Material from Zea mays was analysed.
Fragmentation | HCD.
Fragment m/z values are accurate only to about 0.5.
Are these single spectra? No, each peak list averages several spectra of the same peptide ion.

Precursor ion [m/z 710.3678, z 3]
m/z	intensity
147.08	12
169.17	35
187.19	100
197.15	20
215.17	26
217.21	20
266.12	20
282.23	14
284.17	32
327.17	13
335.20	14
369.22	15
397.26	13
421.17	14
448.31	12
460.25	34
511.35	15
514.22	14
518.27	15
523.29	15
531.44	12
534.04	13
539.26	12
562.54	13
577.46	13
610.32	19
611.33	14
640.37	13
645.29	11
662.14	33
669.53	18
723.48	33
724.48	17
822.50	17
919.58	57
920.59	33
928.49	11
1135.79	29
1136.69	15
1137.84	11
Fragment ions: {"y1": 147.08, "a2": 187.19, "b2-H2O": 197.15, "b2": 215.17, "y2-H2O": 266.12, "y2": 284.17, "y3": 397.26, "y8++": 460.25, "y4": 511.35, "b5": 518.27, "y5": 610.32, "b12-H2O++": 645.29, "y6": 723.48, "y6 13C": 724.48, "y7": 822.50, "y8": 919.58, "y8 13C": 920.59, "y10": 1135.79, "y10 13C": 1136.69}
Proposed peptide: TLSESS(ph)PVISEPVLVNIHK (moderate, 75%) or TLSES(ph)SPVISEPVLVNIHK (very weak, 10%) or TLS(ph)ESSPVISEPVLVNIHK (very weak, 5%) or TLSESSPVIS(ph)EPVLVNIHK (very weak, 5%)
Localization is not certain.